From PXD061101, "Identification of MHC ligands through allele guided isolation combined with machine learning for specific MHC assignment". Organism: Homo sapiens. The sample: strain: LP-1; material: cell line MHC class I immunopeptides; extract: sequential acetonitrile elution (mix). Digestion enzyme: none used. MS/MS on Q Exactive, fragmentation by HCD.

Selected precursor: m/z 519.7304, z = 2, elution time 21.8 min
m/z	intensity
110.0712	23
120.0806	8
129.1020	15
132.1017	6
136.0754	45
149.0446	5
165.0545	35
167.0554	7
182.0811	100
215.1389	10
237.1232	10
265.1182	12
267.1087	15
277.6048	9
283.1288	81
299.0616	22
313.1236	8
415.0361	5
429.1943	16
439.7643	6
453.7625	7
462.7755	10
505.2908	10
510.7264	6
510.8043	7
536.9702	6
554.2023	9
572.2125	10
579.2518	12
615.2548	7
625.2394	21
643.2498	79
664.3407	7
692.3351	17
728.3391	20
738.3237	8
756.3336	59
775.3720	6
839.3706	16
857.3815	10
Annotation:
* 182.0811 = y1
* 283.1288 = y2
* 267.1087 = b2
* 572.2125 = b5
* 643.2498 = b6
* 756.3336 = b7
* 857.3815 = b8
* 429.1943 = b8²⁺
* 265.1182 = y2-H2O
* 554.2023 = b5-H2O
* 277.6048 = b5-H2O²⁺
* 579.2518 = b6-CH4SO
* 625.2394 = b6-H2O
* 313.1236 = b6-H2O²⁺
* 692.3351 = b7-CH4SO
* 738.3237 = b7-H2O
* 839.3706 = b8-H2O
* 615.2548 = a6
* 728.3391 = a7
* 510.7264 = p-H2O²⁺
* 215.1389 = int. IT
* 110.0712 = H immonium
* 136.0754 = Y immonium
Sequence: HEM[+15.9949]GTAITY, almost certain, 99%
Theoretical neutral mass: 1037.4488 Da; Precursor mass error: -2.5 ppm; Matched intensity: 77%; Bonds covered: 5 of 8; From protein: Phospholipid-transporting ATPase ID (ATP8B2, P98198); Precursor neutral mass: 1037.446 Da